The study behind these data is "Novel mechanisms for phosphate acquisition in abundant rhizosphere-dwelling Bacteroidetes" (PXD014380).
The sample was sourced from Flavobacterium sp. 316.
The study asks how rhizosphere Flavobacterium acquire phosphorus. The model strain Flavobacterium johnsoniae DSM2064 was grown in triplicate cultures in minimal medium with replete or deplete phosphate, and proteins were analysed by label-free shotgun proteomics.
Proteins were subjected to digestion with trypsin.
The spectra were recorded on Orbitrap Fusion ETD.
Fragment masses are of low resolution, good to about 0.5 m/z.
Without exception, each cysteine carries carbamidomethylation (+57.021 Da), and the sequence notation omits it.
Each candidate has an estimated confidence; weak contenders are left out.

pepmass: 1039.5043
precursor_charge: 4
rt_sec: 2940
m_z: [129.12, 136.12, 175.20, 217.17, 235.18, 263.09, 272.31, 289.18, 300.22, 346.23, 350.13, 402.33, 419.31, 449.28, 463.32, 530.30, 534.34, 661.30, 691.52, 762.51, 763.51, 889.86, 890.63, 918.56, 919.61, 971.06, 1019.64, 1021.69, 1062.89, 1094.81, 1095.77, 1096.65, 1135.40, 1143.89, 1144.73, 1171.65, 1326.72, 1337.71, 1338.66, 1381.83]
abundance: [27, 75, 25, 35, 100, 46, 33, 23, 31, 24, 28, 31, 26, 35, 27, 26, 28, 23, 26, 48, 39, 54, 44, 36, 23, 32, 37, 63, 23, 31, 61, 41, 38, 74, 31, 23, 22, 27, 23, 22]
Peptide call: VYADIVINHNSGGQSEANPFTGTNTWTNFTGVASGKFPR
Conf.: fairly high
PTMs: none; Formula: C184H272N52O59; Mass error: -0.0 ppm; Matched intensity: 57%; Cleavages seen: 14 of 38; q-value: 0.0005; Residues whose order the peaks leave open: V1-Y2, A3-D4, I5-V6, I7-N18, P19-F20, G22-W26, T27-F29, G31-V32, S34-K36
Ion assignments: 235.18 [a(2)]; 136.12 [imm(Y)]; 1143.89 [y(21)^2+]; 1021.69 [y(19)^2+]; 762.51 [y(7)]; 263.09 [b(2)]; 1019.64 [y(10)]; 918.56 [y(9)]; 449.28 [b(4)]; 272.31 [y(2)]; 971.06 [y(18)^2+]; 402.33 [y(3)-17]; 534.34 [a(5)]; 530.30 [y(4)-17]; 691.52 [y(6)]; 419.31 [y(3)]; 175.20 [y(1)]; 346.23 [y(6)^2+]; 661.30 [b(6)]; 919.61 [y(9) isotope]; 1381.83 [y(13)]